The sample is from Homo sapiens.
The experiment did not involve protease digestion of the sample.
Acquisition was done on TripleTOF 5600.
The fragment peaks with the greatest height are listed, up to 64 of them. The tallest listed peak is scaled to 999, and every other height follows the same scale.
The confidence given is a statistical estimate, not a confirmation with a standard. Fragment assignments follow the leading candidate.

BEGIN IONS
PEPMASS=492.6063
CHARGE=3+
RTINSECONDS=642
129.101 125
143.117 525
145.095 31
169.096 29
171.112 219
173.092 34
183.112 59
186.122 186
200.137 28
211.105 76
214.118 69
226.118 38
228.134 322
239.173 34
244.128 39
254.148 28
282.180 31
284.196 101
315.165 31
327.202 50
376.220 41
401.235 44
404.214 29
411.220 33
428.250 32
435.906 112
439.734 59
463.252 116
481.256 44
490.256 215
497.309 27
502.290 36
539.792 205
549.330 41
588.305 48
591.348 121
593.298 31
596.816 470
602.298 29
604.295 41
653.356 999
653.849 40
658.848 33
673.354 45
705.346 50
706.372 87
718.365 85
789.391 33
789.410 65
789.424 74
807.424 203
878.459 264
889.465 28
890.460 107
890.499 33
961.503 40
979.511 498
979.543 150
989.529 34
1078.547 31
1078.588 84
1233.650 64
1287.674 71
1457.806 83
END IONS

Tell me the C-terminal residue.
Alanine (A)

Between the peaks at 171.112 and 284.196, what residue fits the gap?
They sit 113.084 apart, and that matches leucine or isoleucine (L/I) (residue mass 113.084).

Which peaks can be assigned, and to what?
376.22,y(4)+
463.25,y(5)+
591.35,y(6)+
706.37,y(7)+
807.42,y(8)+
404.21,y(8)++
878.46,y(9)+
439.73,y(9)++
979.51,y(10)+
490.26,y(10)++
1078.59,y(11)+
539.79,y(11)++
596.82,y(12)++
653.36,y(13)++
435.91,y(13)+++
171.11,b(2)+
284.20,b(3)+
497.31,b(5)+
200.14,y(2)-H2O+
789.41,y(8)-H2O+
961.50,y(10)-H2O+
481.26,y(10)-H2O++
588.31,y(12)-NH3++
143.12,a(2)+
145.10,int TA-CO
173.09,int TA
186.12,int GK
214.12,int NV
228.13,int LN
244.13,int DK
315.17,int NVT
327.20,int LNV
428.25,int LNVT
653.85,y(13)++ iso1

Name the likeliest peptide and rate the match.
GILNVTATDKSTGKA (prob. 0.99)